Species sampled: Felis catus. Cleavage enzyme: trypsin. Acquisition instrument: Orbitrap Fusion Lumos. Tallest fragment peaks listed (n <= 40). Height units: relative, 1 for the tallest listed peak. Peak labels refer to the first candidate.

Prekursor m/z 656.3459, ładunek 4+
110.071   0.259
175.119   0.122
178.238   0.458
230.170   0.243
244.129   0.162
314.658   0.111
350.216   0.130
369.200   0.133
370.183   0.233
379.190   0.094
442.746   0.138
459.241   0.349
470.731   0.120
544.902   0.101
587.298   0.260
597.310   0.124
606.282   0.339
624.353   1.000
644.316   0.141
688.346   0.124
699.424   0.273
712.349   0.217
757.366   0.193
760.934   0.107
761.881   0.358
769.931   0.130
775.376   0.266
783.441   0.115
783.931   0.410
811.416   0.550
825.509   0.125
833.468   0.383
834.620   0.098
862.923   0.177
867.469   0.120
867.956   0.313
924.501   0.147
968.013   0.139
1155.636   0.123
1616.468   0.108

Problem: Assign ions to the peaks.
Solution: 175.119 -> y1 +R | 606.282 -> y4 +HMY | 712.349 -> y9(2+) | 761.881 -> y10(2+) +V | 811.416 -> y11(2+) +V | 867.956 -> y12(2+) +L | 924.501 -> y13(2+) +L | 968.013 -> y14(2+) +S | 459.241 -> b3 +(+229.16)-GGD | 587.298 -> b4 +Q | 688.346 -> b5 +T | 775.376 -> b6 +S | 757.366 -> b6-H2O | 110.071 -> Imm-H | 230.170 -> intact tag

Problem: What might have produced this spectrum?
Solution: (+229.16)-GGDQTSLLVVDK(+229.16)ETDHMYR, 99%